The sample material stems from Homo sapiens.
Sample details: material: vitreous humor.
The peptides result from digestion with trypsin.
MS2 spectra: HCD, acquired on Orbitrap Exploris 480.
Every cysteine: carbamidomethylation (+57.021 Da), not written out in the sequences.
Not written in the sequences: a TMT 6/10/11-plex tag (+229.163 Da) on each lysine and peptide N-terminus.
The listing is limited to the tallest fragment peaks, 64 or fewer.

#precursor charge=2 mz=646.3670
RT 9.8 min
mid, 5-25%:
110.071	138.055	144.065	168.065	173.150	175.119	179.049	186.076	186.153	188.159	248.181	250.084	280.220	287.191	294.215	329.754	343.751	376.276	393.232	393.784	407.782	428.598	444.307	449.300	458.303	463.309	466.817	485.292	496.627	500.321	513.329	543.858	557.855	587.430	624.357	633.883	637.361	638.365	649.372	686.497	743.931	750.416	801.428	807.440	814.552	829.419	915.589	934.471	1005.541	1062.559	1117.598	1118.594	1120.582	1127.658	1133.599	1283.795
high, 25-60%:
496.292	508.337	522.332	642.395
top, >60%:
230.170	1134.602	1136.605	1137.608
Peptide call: GPTGTGESK
Est. probability: 85%
Not ruled out: -
Modifications: only the fixed ones
Chemical formula: C49[13C]8H96N12[15N]2O19
Error: +0.7 ppm
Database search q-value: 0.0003
From protein: Transthyretin (TTR, P02766)
Protein positions: 21-29
Species: Homo sapiens
Precursor neutral mass: 1290.719 Da
Peptide ends: one end was not made by the enzyme
Order taken from the database: P2-T3, G6-E7
Assigned peaks: 376.28: y(1) | 463.31: y(2) | 649.37: y(4) | 750.42: y(5) | 807.44: y(6) | 1005.54: y(8) | 287.19: b(1) | 485.29: b(3) | 829.42: b(7) | 801.43: a(7) | 637.36: precursor-H2O²⁺ | 230.17: intact tag